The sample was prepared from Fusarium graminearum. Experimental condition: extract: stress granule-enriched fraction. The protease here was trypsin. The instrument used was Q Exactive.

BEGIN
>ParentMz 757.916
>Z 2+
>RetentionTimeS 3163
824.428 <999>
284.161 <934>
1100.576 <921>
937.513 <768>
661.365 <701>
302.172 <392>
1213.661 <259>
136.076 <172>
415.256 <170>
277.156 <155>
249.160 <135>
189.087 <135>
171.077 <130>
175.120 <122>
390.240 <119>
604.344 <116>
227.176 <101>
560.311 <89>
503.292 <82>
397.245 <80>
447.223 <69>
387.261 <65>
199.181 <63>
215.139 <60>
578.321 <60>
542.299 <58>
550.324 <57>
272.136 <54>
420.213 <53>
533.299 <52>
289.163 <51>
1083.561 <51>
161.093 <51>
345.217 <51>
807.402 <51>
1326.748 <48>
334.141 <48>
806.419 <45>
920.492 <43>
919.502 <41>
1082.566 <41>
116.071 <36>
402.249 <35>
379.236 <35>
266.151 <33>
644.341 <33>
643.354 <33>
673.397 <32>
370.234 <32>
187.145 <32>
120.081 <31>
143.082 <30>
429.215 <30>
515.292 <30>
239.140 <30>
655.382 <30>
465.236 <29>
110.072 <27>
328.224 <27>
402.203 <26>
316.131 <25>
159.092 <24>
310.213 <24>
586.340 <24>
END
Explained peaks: 175.120 y1 +R | 289.163 y2 +N | 402.249 y3 +L | 503.292 y4 +T | 604.344 y5 +T | 661.365 y6 +G | 824.428 y7 +Y | 937.513 y8 +L | 1100.576 y9 +Y | 1213.661 y10 +L | 1326.748 y11 +L | 189.087 b2 +ST | 302.172 b3 +L | 415.256 b4 +L | 578.321 b5 +Y | 272.136 y2-NH3 | 643.354 y6-H2O | 644.341 y6-NH3 | 806.419 y7-H2O | 807.402 y7-NH3 | 919.502 y8-H2O | 920.492 y8-NH3 | 1082.566 y9-H2O | 171.077 b2-H2O | 284.161 b3-H2O | 397.245 b4-H2O | 560.311 b5-H2O | 673.397 b6-H2O | 161.093 a2 | 387.261 a4 | 550.324 a5 | 187.145 internal TL-CO | 199.181 internal LL-CO | 215.139 internal TL | 227.176 internal LL | 249.160 internal LY-CO | 277.156 internal LY | 310.213 internal TLL-H2O | 328.224 internal TLL | 390.240 internal LLY | 136.076 immonium Y | 1083.561 y9-H2O iso1
Matches:
  STLLYLYGTTLNR [99%]
Modified residues: none
Share of listed intensity explained: 90%
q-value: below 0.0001
Neutral mass: 1513.817 Da
Residues whose order the peaks leave open: S1-T2